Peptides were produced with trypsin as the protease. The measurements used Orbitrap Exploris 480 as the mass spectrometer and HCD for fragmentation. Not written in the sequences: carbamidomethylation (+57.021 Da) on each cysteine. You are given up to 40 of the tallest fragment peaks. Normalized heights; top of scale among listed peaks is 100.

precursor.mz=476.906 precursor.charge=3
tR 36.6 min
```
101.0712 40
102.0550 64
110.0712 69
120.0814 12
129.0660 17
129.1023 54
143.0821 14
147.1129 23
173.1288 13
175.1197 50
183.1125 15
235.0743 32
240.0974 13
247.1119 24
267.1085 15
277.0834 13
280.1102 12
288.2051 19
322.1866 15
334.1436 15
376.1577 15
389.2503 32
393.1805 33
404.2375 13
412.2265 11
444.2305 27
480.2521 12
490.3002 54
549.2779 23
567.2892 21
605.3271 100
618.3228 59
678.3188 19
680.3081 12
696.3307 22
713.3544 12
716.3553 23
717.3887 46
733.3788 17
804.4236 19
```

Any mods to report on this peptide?
None.

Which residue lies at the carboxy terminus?
Arginine, i.e. R.

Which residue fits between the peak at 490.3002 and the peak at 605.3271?
The gap is 115.0269, which matches aspartate (D), residue mass 115.0269.

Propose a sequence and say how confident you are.
IAHSASEQDTTLR
Probability: 99%

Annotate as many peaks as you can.
605.3271 → y5
110.0712 → imm(H)
102.0550 → imm(E)
490.3002 → y4
175.1197 → y1
101.0712 → imm(Q)
389.2503 → y3
716.3553 → y6-NH3
549.2779 → b6-H2O
696.3307 → b7
567.2892 → b6
288.2051 → y2
678.3188 → b7-H2O
733.3788 → y6
322.1866 → b3
480.2521 → b5

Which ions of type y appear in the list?
y1, y2, y3, y4, y5 and y6.

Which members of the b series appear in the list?
b3, b5, b6 and b7.

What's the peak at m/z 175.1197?
Peak at m/z 175.1197, assigned y1: the last residue (R), charge 1+.

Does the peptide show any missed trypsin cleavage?
The peptide contains none.